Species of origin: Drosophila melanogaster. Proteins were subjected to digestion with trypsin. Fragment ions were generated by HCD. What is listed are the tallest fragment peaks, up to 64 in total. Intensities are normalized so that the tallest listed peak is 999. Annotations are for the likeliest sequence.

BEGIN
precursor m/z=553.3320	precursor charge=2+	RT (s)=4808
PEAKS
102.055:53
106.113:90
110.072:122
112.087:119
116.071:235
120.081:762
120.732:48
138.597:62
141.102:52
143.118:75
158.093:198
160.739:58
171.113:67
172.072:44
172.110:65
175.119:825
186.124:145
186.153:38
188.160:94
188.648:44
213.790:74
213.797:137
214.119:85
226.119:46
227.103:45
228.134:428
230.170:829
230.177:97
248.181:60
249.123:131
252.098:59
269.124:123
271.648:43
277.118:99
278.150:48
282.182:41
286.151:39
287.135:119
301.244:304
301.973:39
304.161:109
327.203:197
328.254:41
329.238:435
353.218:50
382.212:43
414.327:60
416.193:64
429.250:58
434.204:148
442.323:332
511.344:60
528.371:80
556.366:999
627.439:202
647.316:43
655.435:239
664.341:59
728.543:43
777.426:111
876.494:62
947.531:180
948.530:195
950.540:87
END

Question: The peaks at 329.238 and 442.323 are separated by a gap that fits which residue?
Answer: Spacing 113.085 -> leucine or isoleucine (L/I), residue mass 113.084.

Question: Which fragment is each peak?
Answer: 102.055 = imm. E; 112.087 = imm. R-NH3; 120.081 = imm. F; 158.093 = y1-NH3; 175.119 = y1; 186.124 = internal-NV-CO; 214.119 = internal-NV; 228.134 = internal-LN; 230.170 = tag ion; 249.123 = internal-FE-CO; 277.118 = internal-FE; 286.151 = y2-H2O; 287.135 = y2-NH3; 301.244 = a1; 304.161 = y2; 327.203 = internal-LNV; 329.238 = b1; 414.327 = a2; 434.204 = y3-NH3; 442.323 = b2; 528.371 = a3; 556.366 = b3; 627.439 = a4; 647.316 = y5-NH3; 655.435 = b4; 664.341 = y5; 777.426 = y6

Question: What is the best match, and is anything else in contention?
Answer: [+229.1629]-VLNVFER
Reliability: 0.99

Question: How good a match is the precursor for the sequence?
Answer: With a calculated m/z of 553.3320, the error comes to 0.0 ppm.

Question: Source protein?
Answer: Protein male-specific lethal-3 (msl-3, P50536), residues 35 to 41.

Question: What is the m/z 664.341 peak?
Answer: The peak at m/z 664.341 is assigned to y5, which represents the last 5 residues (NVFER), charge 1+.